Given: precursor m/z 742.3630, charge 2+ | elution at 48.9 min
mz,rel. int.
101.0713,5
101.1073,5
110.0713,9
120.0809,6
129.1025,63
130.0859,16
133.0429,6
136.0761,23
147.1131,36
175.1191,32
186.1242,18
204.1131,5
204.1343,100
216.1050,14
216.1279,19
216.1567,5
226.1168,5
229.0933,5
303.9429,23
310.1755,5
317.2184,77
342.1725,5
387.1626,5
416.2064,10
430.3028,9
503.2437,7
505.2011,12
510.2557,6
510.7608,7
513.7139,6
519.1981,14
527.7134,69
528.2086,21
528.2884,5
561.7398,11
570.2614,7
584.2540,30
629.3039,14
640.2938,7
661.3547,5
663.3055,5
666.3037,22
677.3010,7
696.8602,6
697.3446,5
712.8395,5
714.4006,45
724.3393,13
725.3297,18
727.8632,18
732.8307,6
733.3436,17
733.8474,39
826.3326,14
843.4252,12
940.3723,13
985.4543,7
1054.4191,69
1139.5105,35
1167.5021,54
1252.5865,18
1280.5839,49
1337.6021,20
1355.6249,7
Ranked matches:
1. RVC[Carbamidomethyl]SYC[Carbamidomethyl]NNILGK, confident
Modifications: carbamidomethylation on C3 and carbamidomethylation on C6 | Monoisotopic mass: 1482.7072 Da | Organism: Mus musculus | Precursor neutral mass: 1482.711 Da | Order not shown by the fragments: R1-C3
Peak identities: y(2) = 204.1343 | y(3) = 317.2184 | b(8) = 1054.4191 | b(8)^2 = 527.7134 | y(1)-18 = 129.1025 | b(9) = 1167.5021 | b(10) = 1280.5839 | prec-17^2 = 733.8474 | y(1) = 147.1131 | a(9) = 1139.5105 | b(9)^2 = 584.2540 | imm(Y) = 136.0761 | b(5) = 666.3037 | b(11) = 1337.6021 | y(2)-18 = 186.1242 | a(10) = 1252.5865 | y(1)-17 = 130.0859 | b(6) = 826.3326 | b(8)-17^2 = 519.1981 | b(7) = 940.3723 | b(3) = 416.2064 | y(4) = 430.3028 | b(4) = 503.2437 | imm(C(cam)) = 133.0429 | imm(K) = 101.1073 | internal NN = 229.0933

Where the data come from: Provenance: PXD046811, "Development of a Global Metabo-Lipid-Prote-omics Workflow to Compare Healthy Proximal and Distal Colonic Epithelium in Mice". Species sampled: Mus musculus. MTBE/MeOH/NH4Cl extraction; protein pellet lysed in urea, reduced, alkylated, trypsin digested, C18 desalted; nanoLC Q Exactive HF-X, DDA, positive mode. The sample was digested using trypsin. Run on Q Exactive HF-X, fragmented with HCD.